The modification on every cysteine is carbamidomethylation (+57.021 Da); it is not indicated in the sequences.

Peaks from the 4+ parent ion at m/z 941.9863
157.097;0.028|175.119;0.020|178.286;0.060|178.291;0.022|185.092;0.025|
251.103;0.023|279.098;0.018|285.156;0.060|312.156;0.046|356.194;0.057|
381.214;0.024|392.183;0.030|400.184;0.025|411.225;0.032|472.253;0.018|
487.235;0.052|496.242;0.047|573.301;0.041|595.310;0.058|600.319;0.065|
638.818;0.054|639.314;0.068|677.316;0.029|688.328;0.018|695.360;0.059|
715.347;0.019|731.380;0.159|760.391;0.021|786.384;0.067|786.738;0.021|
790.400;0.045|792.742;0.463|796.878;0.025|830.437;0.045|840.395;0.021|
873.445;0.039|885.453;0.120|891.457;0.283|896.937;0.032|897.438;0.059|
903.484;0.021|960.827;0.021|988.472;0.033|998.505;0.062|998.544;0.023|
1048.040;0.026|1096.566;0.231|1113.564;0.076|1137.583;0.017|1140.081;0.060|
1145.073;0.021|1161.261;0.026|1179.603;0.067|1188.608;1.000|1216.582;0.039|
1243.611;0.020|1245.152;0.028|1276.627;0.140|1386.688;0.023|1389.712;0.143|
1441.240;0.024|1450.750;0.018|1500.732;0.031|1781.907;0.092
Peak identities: y1 +R = 175.119 | y4 +PAE = 472.253 | y5 +T = 573.301 | y6 +D = 688.328 | y8 +GK = 873.445 | y9 +D = 988.472 | y11 +LD = 1216.582 | y13 +GI = 1386.688 | y14 +N = 1500.732 | y17 +PAI = 1781.907 | y17++ = 891.457 | y19++ +DV = 998.505 | y20++ +V = 1048.040 | y21++ +P = 1096.566 | y21+++ = 731.380 | y22++ +S = 1140.081 | y22+++ = 760.391 | y23++ +P = 1188.608 | y23+++ = 792.742 | y24++ +L = 1245.152 | y24+++ = 830.437 | y27+++ +IDY = 960.827 | b2 +GV = 157.097 | b3 +Q = 285.156 | b4 +A = 356.194 | b5 +M = 487.235 | b6 +L = 600.319 | b7 +D = 715.347 | b8 +A = 786.384 | b9 +V = 885.453 | b10 +I = 998.544 | b11 +D = 1113.564 | b12 +Y = 1276.627 | b13 +L = 1389.712 | y23-H2O++ = 1179.603 | int. PS = 185.092 | int. DY-CO = 251.103 | int. DY = 279.098 | int. PVD = 312.156 | int. PSPV = 381.214 | int. IDY = 392.183 | int. PVDV = 411.225 | int. PSPVD = 496.242 | int. PSPVDV = 595.310
Match: GVQAMLDAVIDYLPSPVDVPAINGILDDGKDTPAER, 0.99
PTMs: none; Chemical formula: C165H266N42O56S; Monoisotopic mass: 3763.8979 Da; Mass error: +4.8 ppm; Bond coverage: 26 of 35; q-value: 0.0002; Protein match: Elongation factor G (fusA, P0A6N0); Protein positions: 274-309; Species: Escherichia coli; Precursor neutral mass: 3763.916 Da; Order not fixed by the main ion series: G1-V2, D18-V19, P20-I22, G24-I25, L26-D27, G29-K30, P33-E35

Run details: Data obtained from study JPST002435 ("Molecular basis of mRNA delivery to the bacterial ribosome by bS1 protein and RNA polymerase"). The sample under study is from Escherichia coli. Experimental condition: fraction: peptide SEC fraction 6. Proteins were cut into peptides with trypsin. Instrument = Orbitrap Fusion Lumos; fragmentation = HCD.